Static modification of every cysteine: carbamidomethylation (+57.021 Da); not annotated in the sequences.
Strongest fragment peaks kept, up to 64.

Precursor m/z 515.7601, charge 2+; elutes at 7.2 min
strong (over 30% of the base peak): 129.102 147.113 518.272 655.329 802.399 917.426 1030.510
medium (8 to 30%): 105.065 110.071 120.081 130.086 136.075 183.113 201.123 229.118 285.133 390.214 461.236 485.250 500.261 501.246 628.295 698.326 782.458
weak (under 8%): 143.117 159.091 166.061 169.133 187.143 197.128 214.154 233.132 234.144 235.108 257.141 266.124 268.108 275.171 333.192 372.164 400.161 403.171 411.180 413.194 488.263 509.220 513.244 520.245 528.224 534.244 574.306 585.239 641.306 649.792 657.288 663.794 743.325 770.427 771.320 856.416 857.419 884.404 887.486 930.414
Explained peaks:
110.07,imm. H
120.08,imm. F
129.10,y1-H2O
130.09,y1-NH3
147.11,y1
159.09,imm. W
201.12,a2
229.12,b2
257.14,int. FH-CO
266.12,int. HQ
285.13,int. FH
333.19,y2
372.16,int. QGW
390.21,y3
400.16,int. DFH
413.19,int. FHQ
485.25,a4
500.26,y4-H2O
501.25,y4-NH3
513.24,b4
518.27,y4
641.31,b5
655.33,y5
698.33,b6
802.40,y6
884.40,b7
917.43,y7
1030.51,p
Leading candidate: LDFHQGWK - 99%
Elemental formula: C49H67N13O12 | Theoretical neutral mass: 1029.5032 Da | Precursor mass error: +2.4 ppm | Explained intensity: 76% | Cleavages seen: 7 of 7 | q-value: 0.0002 | Order not shown by the fragments: none

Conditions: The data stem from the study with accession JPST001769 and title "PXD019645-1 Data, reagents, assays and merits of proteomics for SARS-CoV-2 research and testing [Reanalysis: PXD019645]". Protease used: trypsin. Tandem mass spectra were obtained on Orbitrap Fusion Lumos.